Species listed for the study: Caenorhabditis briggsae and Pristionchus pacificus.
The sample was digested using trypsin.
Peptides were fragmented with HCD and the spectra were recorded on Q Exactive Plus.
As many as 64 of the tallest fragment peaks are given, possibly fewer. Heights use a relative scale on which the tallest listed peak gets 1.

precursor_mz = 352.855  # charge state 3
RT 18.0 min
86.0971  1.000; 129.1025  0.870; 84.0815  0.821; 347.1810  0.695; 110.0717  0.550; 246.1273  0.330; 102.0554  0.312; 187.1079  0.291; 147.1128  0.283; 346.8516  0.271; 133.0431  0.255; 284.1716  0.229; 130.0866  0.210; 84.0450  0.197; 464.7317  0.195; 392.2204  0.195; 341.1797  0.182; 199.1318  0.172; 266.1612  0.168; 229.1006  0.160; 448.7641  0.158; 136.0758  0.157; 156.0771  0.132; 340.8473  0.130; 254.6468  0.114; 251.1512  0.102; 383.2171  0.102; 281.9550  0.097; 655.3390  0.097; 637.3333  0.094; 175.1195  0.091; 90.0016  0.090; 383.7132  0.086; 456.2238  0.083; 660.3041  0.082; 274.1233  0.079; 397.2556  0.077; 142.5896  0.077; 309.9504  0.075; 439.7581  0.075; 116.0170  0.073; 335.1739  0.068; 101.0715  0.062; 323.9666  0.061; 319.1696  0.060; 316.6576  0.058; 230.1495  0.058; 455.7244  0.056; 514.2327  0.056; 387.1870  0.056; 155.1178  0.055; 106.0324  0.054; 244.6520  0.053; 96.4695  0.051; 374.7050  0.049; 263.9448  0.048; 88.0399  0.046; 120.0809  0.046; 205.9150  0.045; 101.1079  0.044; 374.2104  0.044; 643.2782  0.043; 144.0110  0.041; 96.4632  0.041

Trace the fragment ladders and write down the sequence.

The precursor at m/z 352.855, charge 3+, has a neutral mass of 1055.543 Da.

y series, read from the C-terminus, beginning at water plus a proton (19.018):
y1 147.1128: +128.0950 = K
y2 284.1716: +137.0588 = H
y3 397.2556: +113.0840 = L/I
y5 655.3390: +258.0834 = tentatively E + E
How far from the last y ion to MH+? 401.21 = unidentified residues

b series read N-terminus first; origin at a proton (1.007):
b2 274.1233: +273.1160 = a gap (could be C(+57.02) + L/I, or S + W, in either order)
b? 660.3041: +386.1808 = unidentified residues
How far from the last b ion to MH+ minus water? 378.24 = unidentified residues

Given the precursor mass, the b ion at 274.1233 and the y ion at 655.3390 break bonds that are 128.10 apart: K

The steps fix {273.1160}K{258.0834}LHK, where a mass stands for residues that they leave open. Any L could be I.

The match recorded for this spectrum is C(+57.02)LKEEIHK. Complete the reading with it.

The gap of 273.1160 is C(+57.02)L, calculated 273.115.
The gap of 258.0834 is EE, calculated 258.085.
Peptide mass: 1055.543 Da (calculated).

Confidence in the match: 99%
Fragment matches: immonium E-H2O at 84.0450 | immonium K-NH3 at 84.0815 | immonium L/I at 86.0971 | immonium K at 101.1079 | immonium E at 102.0554 | immonium H at 110.0717 | y1-H2O at 129.1025 | y1-NH3 at 130.0866 | a1 at 133.0431 | y2++ at 142.5896 | y1 at 147.1128 | y3++ at 199.1318 | a2 at 246.1273 | IH internal at 251.1512 | y4-H2O++ at 254.6468 | y2-H2O at 266.1612 | b2 at 274.1233 | y2 at 284.1716 | y5-H2O++ at 319.1696 | p-H2O+++ at 346.8516 | p-NH3+++ at 347.1810 | y6-H2O++ at 383.2171 | KEE internal at 387.1870 | y6++ at 392.2204 | y3 at 397.2556 | y7-H2O++ at 439.7581 | y7++ at 448.7641 | b7++ at 455.7244 | b4-NH3 at 514.2327 | y5-H2O at 637.3333 | b5-NH3 at 643.2782 | y5 at 655.3390 | b5 at 660.3041